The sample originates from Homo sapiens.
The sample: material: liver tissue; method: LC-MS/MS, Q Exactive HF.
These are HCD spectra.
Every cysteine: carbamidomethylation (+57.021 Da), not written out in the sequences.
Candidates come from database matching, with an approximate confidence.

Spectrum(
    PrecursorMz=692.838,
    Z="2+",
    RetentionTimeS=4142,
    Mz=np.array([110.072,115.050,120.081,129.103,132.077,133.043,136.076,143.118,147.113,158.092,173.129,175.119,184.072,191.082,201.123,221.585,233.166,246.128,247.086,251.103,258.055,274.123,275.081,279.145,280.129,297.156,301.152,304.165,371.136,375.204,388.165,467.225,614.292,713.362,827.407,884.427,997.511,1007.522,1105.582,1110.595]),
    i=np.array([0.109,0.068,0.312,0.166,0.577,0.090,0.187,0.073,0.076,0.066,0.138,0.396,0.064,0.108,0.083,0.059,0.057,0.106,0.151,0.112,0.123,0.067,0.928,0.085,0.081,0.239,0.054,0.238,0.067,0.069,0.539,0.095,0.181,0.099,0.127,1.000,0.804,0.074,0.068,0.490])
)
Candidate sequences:
1. NCLLGNVFYER (almost certain, 99%)
Modified residues: only the fixed ones
Calculated mass: 1383.6605 Da
Share of listed intensity explained: 72%
Backbone bonds with an ion: 9 of 10
Protein match: Glycogen debranching enzyme (AGL, P35573)
Location: 398-408
Species: Homo sapiens
Measured neutral mass: 1383.661 Da
Residues whose order the peaks leave open: N1-C2
Fragment assignments:
- 120.081: imm(F)
- 133.043: imm(C(cam))
- 136.076: imm(Y)
- 158.092: y1-17
- 175.119: y1
- 246.128: internal-CL-28
- 247.086: a2
- 258.055: b2-17
- 274.123: internal-CL
- 275.081: b2
- 304.165: y2
- 371.136: b3-17
- 388.165: b3
- 467.225: y3
- 614.292: y4
- 713.362: y5
- 827.407: y6
- 884.427: y7
- 997.511: y8
- 1110.595: y9